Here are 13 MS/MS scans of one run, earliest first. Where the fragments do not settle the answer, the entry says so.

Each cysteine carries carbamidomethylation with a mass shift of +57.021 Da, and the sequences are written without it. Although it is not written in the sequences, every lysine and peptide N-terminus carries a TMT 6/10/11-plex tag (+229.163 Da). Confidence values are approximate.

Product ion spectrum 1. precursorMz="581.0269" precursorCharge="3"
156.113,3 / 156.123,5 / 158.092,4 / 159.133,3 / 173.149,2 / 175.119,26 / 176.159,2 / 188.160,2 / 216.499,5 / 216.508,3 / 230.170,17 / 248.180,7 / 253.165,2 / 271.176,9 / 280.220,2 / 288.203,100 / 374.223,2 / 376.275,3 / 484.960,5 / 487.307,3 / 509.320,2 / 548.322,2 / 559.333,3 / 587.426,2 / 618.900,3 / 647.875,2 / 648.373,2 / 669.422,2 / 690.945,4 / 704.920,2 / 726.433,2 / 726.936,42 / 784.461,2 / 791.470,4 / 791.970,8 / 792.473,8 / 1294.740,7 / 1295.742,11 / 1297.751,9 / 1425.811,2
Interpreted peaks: {"158.092": "y1-NH3", "175.119": "y1", "230.170": "intact tag", "271.176": "y2-NH3", "288.203": "y2", "587.426": "b1", "618.900": "b4++", "669.422": "b5++", "726.936": "b6++"}
ID: KKYETDIR via the M+1 peak, 0.99
Mods: only the fixed ones; Formula: C70[13C]12H137N16[15N]3O21; Calculated mass: 1739.0550 Da; Backbone bonds with an ion: 5 of 7

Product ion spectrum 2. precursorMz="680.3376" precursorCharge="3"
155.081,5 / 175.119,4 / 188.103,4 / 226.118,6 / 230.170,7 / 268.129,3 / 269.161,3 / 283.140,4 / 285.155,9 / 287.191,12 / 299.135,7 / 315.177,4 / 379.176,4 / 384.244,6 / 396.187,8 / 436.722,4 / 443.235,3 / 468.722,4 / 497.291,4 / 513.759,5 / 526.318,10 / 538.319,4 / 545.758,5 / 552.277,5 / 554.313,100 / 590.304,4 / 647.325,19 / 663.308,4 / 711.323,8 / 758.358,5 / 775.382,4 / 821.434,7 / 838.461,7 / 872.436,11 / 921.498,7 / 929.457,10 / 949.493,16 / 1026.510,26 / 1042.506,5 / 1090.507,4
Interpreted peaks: {"155.081": "int(GP)", "175.119": "y1", "226.118": "int(QP)", "230.170": "intact tag", "268.129": "int(PP[+15.9949]G)", "283.140": "int(GQP)", "287.191": "b1", "299.135": "int(P[+15.9949]GQ)", "315.177": "y3-CH4SO", "379.176": "y3", "384.244": "b2", "396.187": "int(PP[+15.9949]GQ)", "436.722": "y8-CH4SO++", "443.235": "y4-CH4SO", "468.722": "y8++", "497.291": "b3", "513.759": "y10-CH4SO++", "526.318": "a4", "545.758": "y10++", "554.313": "b4", "590.304": "y5-CH4SO", "647.325": "y6-CH4SO", "711.323": "y6", "775.382": "y7-CH4SO", "821.434": "b7", "872.436": "y8-CH4SO", "921.498": "a8", "929.457": "y9-CH4SO", "949.493": "b8", "1026.510": "y10-CH4SO", "1090.507": "y10"}
ID: GPP[+15.9949]GPP[+15.9949]GQPGPQGFQGM[+15.9949]R, 0.70

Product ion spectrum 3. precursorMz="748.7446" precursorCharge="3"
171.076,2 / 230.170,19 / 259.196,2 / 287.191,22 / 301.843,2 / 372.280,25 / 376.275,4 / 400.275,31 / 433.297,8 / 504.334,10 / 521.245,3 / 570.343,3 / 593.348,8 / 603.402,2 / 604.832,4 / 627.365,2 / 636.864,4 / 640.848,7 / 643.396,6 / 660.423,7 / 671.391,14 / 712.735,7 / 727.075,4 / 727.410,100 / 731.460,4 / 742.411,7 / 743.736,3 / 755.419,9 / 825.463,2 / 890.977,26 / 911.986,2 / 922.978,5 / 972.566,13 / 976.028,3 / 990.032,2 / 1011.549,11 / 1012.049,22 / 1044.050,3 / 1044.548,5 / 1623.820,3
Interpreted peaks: {"171.076": "int(P[+15.9949]G)", "230.170": "intact tag", "259.196": "a1", "287.191": "b1", "372.280": "a2", "376.275": "y1", "400.275": "b2", "433.297": "y2", "504.334": "y3", "570.343": "b4", "593.348": "y11++", "603.402": "y4", "636.864": "y12++", "643.396": "y5-NH3", "660.423": "y5", "671.391": "b5", "727.410": "prec-CH4SO+++", "731.460": "y6", "825.463": "b7", "890.977": "y18-CH4SO++", "922.978": "y18++", "972.566": "y9", "1623.820": "b16-H2O"}
ID: GLP[+15.9949]GTPGM[+15.9949]SGRP[+15.9949]GAAGVAGK, 0.50; alternatively GLP[+15.9949]GTP[+15.9949]GMSGRP[+15.9949]GAAGVAGK, 0.25
The peaks do not settle the modification site.

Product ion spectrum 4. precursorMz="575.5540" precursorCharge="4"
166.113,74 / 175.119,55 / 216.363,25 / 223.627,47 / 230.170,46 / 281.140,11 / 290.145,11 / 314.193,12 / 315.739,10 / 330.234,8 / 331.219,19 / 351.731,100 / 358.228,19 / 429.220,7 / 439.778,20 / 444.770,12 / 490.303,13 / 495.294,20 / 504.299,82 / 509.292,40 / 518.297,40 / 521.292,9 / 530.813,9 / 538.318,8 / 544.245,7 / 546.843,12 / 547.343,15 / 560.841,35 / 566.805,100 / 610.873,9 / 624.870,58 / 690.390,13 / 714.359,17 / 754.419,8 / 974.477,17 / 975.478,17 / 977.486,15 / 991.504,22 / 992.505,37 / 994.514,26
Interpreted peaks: {"166.113": "y2++", "175.119": "y1", "223.627": "y3++", "230.170": "intact tag", "281.140": "y4++", "314.193": "y2-NH3", "330.234": "a1", "331.219": "y2", "358.228": "b1", "429.220": "y3-NH3", "439.778": "b3++", "495.294": "b4-H2O++", "504.299": "b4++", "521.292": "b2", "544.245": "y4-NH3", "560.841": "b5++", "624.870": "b6++", "690.390": "b7++", "754.419": "b8++", "975.478": "b12-H2O++"}
ID: QYKEIQMQTEDDRR via the M+1 peak, 0.99
Mods: only the fixed ones; Formula: C91[13C]8H162N26[15N]2O32S; Calculated mass: 2297.1840 Da; Backbone bonds with an ion: 12 of 13

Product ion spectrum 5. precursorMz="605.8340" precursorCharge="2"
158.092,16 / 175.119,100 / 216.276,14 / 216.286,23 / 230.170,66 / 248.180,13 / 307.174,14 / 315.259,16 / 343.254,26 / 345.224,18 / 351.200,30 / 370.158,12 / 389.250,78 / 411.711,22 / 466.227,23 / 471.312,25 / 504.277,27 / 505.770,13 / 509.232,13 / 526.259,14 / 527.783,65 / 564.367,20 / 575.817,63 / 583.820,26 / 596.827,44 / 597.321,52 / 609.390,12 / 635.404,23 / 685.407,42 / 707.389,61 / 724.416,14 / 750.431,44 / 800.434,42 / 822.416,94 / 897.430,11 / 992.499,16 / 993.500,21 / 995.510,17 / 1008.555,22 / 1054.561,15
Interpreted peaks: {"158.092": "y1-NH3", "175.119": "y1", "230.170": "intact tag", "315.259": "a1", "343.254": "b1", "389.250": "y3", "471.312": "b2", "504.277": "y4", "596.827": "prec-H2O++", "597.321": "prec-NH3++", "707.389": "b4", "822.416": "b5"}
ID: LQVDDLTR plus a sodium ion in place of a proton (+21.982 Da), site not determined, 0.90

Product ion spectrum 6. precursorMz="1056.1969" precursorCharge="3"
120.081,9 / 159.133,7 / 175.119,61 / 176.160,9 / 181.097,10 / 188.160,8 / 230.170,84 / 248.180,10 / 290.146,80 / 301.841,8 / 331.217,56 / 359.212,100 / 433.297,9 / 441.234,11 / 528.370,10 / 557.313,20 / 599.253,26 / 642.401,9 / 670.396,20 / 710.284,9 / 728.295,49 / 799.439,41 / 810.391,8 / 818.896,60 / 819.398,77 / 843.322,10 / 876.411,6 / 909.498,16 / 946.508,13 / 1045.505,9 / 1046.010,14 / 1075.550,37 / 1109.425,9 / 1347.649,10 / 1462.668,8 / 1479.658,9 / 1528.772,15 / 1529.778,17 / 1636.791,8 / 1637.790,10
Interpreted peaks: {"120.081": "imm(F)", "175.119": "y1", "230.170": "intact tag", "290.146": "y2", "331.217": "a1", "359.212": "b1", "441.234": "int(PTIE)", "528.370": "int(GLK)", "557.313": "b3", "599.253": "y5", "642.401": "a4", "670.396": "b4", "710.284": "y6-H2O", "728.295": "y6", "799.439": "b5", "818.896": "y12++", "819.398": "y12++ iso1", "843.322": "y7", "876.411": "y13++", "946.508": "b6", "1045.505": "y17++", "1046.010": "y17++ iso1", "1075.550": "b7", "1109.425": "y9", "1528.772": "b12", "1529.778": "b12 iso1", "1636.791": "y12", "1637.790": "y12 iso1"}
ID: EPTIEFEPALGDGLKHEDEGHDDR via the M+2 peak, 0.99
Mods: only the fixed ones; Formula: C131[13C]8H212N34[15N]2O48; Calculated mass: 3163.5464 Da; Backbone bonds with an ion: 14 of 23

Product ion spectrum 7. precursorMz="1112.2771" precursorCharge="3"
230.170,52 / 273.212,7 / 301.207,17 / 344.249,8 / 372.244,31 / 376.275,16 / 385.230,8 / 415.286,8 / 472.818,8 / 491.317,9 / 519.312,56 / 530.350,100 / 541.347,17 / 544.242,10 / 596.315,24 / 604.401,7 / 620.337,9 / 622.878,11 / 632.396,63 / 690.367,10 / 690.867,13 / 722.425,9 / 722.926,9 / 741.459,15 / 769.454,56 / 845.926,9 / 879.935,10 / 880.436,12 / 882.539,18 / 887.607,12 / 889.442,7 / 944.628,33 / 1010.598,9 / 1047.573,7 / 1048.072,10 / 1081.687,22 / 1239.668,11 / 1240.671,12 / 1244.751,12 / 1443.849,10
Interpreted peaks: {"230.170": "intact tag", "273.212": "a1", "301.207": "b1", "344.249": "a2", "372.244": "b2", "376.275": "y1", "385.230": "b5++", "415.286": "y2-H2O", "472.818": "y5++", "491.317": "a3", "519.312": "b3", "530.350": "y3", "541.347": "y6++", "604.401": "a4", "620.337": "b9++", "622.878": "y7++", "632.396": "b4", "690.367": "b11-H2O++", "690.867": "b11-H2O++ iso1", "722.425": "y9++", "722.926": "y9++ iso1", "741.459": "a5", "769.454": "b5", "879.935": "b14-H2O++", "880.436": "b14-H2O++ iso1", "882.539": "b6", "887.607": "y4", "944.628": "y5", "1010.598": "b7", "1047.573": "y15++", "1048.072": "y15++ iso1", "1081.687": "y6", "1239.668": "b9", "1240.671": "b9 iso1", "1244.751": "y7", "1443.849": "y9"}
ID: AAFLHIQNDGTYESIAQYHGKPGK via the M+2 peak, 0.99
Mods: only the fixed ones; Formula: C143[13C]12H237N36[15N]3O42; Calculated mass: 3331.7922 Da; Backbone bonds with an ion: 15 of 23

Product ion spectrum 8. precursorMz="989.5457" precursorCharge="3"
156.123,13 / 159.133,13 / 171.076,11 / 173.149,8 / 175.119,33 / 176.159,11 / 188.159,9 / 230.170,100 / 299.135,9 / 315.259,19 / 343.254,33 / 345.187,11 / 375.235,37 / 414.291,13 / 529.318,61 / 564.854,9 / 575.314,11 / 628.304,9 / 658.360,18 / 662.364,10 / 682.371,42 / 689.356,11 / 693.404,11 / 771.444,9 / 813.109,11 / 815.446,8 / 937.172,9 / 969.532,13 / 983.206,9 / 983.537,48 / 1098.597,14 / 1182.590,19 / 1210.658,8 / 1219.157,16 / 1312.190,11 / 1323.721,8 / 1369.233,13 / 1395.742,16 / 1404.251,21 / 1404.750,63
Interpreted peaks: {"175.119": "y1", "230.170": "intact tag", "315.259": "a1", "343.254": "b1", "375.235": "y3", "414.291": "b2", "529.318": "b3", "564.854": "b6++", "575.314": "y5", "658.360": "b4", "662.364": "y9++", "689.356": "y6", "693.404": "b8++", "771.444": "b5", "813.109": "y16+++", "983.206": "prec-H2O+++", "983.537": "prec-NH3+++", "1219.157": "y16++", "1312.190": "y18++", "1323.721": "y9"}
ID: LADELKQEQENYKNAESLR via the M+1 peak, 0.99
Mods: only the fixed ones; Formula: C120[13C]12H216N31[15N]3O42; Calculated mass: 2964.6125 Da; Backbone bonds with an ion: 12 of 18

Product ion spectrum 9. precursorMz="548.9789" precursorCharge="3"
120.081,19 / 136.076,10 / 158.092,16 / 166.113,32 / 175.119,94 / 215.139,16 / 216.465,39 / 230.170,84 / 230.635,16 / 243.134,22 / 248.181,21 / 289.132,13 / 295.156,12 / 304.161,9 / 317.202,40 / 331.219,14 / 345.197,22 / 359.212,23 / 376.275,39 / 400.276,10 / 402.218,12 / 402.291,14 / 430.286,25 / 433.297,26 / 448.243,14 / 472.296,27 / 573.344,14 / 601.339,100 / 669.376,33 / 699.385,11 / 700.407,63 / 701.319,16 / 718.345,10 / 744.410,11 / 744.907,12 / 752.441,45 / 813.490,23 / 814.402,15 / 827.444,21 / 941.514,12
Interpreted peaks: {"158.092": "y1-NH3", "166.113": "y2++", "175.119": "y1", "215.139": "int(LE-CO)", "230.170": "intact tag", "230.635": "y3++", "243.134": "int(LE)", "295.156": "y4++", "331.219": "y2", "359.212": "b1", "472.296": "b2", "573.344": "a3", "601.339": "b3", "700.407": "b4", "701.319": "y5-NH3", "718.345": "y5", "813.490": "b5", "814.402": "y6-NH3"}
ID: ELEVLLEEERR via the M+1 peak, 0.99
Mods: only the fixed ones; Formula: C68[13C]4H123N18[15N]O24; Calculated mass: 1642.9093 Da; Backbone bonds with an ion: 10 of 10

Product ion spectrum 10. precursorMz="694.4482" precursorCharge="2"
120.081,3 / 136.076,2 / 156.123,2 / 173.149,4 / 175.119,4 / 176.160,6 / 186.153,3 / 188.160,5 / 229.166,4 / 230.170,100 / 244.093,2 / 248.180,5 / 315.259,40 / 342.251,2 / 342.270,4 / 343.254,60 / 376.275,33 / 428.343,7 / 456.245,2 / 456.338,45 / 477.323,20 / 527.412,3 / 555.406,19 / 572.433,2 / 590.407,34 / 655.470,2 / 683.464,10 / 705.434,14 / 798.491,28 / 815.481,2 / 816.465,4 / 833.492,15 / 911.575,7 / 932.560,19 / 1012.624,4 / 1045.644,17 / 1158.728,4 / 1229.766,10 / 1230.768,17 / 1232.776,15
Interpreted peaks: {"230.170": "intact tag", "244.093": "int(QD)", "315.259": "a1", "343.254": "b1", "376.275": "y1", "428.343": "a2", "456.245": "int(IVQD)", "456.338": "b2", "477.323": "y2", "527.412": "a3", "555.406": "b3", "590.407": "y3", "655.470": "a4", "683.464": "b4", "705.434": "y4", "798.491": "b5", "815.481": "y5-H2O", "816.465": "y5-NH3", "833.492": "y5", "911.575": "b6", "932.560": "y6", "1012.624": "b7", "1045.644": "y7"}
ID: IIVQDLTK, 0.99
Mods: only the fixed ones; Formula: C58[13C]8H116N12[15N]2O17; Calculated mass: 1386.8852 Da; Backbone bonds with an ion: 7 of 7

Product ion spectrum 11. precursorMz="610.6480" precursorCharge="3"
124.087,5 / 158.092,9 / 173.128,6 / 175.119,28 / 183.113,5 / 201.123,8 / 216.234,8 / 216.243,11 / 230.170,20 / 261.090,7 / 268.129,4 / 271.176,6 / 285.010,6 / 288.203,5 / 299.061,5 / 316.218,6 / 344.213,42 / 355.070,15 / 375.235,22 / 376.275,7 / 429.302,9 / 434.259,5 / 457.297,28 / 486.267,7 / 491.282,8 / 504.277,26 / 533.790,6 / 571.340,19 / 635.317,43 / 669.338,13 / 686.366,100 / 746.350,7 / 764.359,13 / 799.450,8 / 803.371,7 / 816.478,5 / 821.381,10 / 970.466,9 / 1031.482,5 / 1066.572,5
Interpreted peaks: {"158.092": "y1-NH3", "173.128": "int(SL-CO)", "175.119": "y1", "183.113": "int(SL-H2O)", "201.123": "int(SL)", "230.170": "intact tag", "261.090": "int(EM)", "268.129": "int(N[-17.0265]LG)", "271.176": "y2-NH3", "288.203": "y2", "316.218": "a1", "344.213": "b1", "375.235": "y3", "429.302": "a2", "457.297": "b2", "486.267": "y4-H2O", "504.277": "y4", "571.340": "b3", "635.317": "y5", "669.338": "b4-NH3", "686.366": "b4", "746.350": "y6-H2O", "764.359": "y6", "799.450": "b5", "803.371": "y7-H2O", "821.381": "y7", "1031.482": "y9", "1066.572": "b8"}
ID: NLNDLN[-17.0265]LGEMESLR, 0.75

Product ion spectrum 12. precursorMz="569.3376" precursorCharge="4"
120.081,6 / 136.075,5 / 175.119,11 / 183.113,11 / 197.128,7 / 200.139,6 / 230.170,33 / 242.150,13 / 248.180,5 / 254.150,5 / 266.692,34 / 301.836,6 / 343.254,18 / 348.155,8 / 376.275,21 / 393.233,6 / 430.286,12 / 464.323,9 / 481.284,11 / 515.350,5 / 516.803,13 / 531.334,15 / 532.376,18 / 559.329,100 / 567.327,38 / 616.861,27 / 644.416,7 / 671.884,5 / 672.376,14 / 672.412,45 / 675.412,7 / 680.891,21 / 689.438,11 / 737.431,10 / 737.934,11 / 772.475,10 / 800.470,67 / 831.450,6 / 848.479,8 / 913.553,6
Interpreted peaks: {"175.119": "y1", "230.170": "intact tag", "242.150": "int(LQ)", "266.692": "y2++", "343.254": "b1", "430.286": "b2", "481.284": "y6++", "515.350": "y2-NH3", "516.803": "y7++", "531.334": "a3", "532.376": "y2", "559.329": "b3", "567.327": "y8++", "616.861": "y9++", "644.416": "a4", "671.884": "y10-H2O++", "672.376": "y10-NH3++", "672.412": "b4", "680.891": "y10++", "737.431": "y11++", "737.934": "y11++ iso1", "772.475": "a5", "800.470": "b5", "831.450": "y5-NH3", "848.479": "y5", "913.553": "b6"}
ID: LSELQIQVTALSNDKR via the M+1 peak, 0.99
Mods: only the fixed ones; Formula: C93[13C]8H175N25[15N]2O31; Calculated mass: 2272.3156 Da; Backbone bonds with an ion: 13 of 15

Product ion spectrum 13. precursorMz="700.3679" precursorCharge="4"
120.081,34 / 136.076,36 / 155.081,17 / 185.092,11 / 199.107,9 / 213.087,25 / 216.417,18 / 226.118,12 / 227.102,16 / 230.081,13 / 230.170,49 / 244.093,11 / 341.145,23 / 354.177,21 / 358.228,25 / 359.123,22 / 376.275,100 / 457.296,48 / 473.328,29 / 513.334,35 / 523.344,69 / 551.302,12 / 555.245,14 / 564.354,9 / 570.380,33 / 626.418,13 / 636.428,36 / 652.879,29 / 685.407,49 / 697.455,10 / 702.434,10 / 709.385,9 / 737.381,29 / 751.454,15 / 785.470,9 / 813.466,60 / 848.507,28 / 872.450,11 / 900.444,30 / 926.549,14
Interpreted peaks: {"120.081": "imm(F)", "136.076": "imm(Y)", "185.092": "int(SP)", "199.107": "int(PE-CO)", "213.087": "int(PD)", "227.102": "int(PE)", "230.170": "intact tag", "244.093": "int(DQ)", "341.145": "int(PEN)", "358.228": "b1", "376.275": "y1", "457.296": "b2", "523.344": "y2", "570.380": "b3", "636.428": "y3", "685.407": "b4", "751.454": "y4", "785.470": "a5", "813.466": "b5", "848.507": "y5", "926.549": "b6"}
ID: QVLDQINN[+0.9840]GYFSPENPDLFK via the M+1 peak, 0.70; alternatively QVLDQINNGYFSPEN[+0.9840]PDLFK via the M+1 peak, 0.10; alternatively QVLDQIN[+0.9840]NGYFSPENPDLFK via the M+1 peak, 0.10

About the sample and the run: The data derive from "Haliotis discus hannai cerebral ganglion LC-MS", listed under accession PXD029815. Source species: Haliotis discus hannai. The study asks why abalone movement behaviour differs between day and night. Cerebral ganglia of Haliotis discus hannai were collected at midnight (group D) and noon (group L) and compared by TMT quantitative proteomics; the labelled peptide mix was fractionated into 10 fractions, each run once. The sample: run type: fraction series; material: cerebral ganglion; time of day: 00:00 (group D) and 12:00 (group L) mixed in TMT set. Digested with trypsin. Spectra were acquired by HCD fragmentation; the instrument was LTQ FT.